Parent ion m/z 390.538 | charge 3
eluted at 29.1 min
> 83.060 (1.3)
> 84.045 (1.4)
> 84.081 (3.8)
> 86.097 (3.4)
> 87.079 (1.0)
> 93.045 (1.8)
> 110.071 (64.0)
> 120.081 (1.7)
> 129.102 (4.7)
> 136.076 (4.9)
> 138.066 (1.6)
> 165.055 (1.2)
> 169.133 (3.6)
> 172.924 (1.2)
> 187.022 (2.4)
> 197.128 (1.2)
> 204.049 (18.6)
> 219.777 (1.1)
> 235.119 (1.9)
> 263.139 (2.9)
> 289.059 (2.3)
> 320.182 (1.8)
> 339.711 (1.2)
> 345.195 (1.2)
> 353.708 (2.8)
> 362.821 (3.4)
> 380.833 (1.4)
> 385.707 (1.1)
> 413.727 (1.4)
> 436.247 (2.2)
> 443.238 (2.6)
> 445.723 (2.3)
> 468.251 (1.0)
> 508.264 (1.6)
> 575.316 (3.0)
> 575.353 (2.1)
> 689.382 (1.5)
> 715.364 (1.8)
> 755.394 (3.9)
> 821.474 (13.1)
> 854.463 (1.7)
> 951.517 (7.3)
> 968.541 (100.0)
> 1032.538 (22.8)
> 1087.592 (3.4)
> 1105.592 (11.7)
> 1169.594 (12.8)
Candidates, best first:
1) HPVM(ox)RRNPF (very likely, 95%)
Mods: oxidation on M4
Elemental formula: C51H80N18O12S
Matched intensity: 64%
Species: Homo sapiens
Measured neutral mass: 1168.592 Da
Order taken from the database: V3-M4, R5-N7, P8-F9
Fragment assignments: 968.541 is y8-CH4SO; 110.071 is imm(H); 1032.538 is y8; 1169.594 is prec; 263.139 is y2; 445.723 is b7-NH3++; 436.247 is y7-CH4SO++; 235.119 is b2; 120.081 is imm(F); 508.264 is y8-NH3++; 689.382 is y5; 345.195 is y5++; 468.251 is y7++

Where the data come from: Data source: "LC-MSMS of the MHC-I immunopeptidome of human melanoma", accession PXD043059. The specimen is from Homo sapiens. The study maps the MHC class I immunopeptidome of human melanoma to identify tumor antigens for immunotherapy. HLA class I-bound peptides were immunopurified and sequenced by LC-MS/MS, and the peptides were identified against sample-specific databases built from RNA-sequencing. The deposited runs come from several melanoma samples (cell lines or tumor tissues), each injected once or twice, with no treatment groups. Recorded for this sample: extract: MHC class I immunoprecipitated peptides. Measurement was carried out with no protease digestion. Acquired on orbitrap.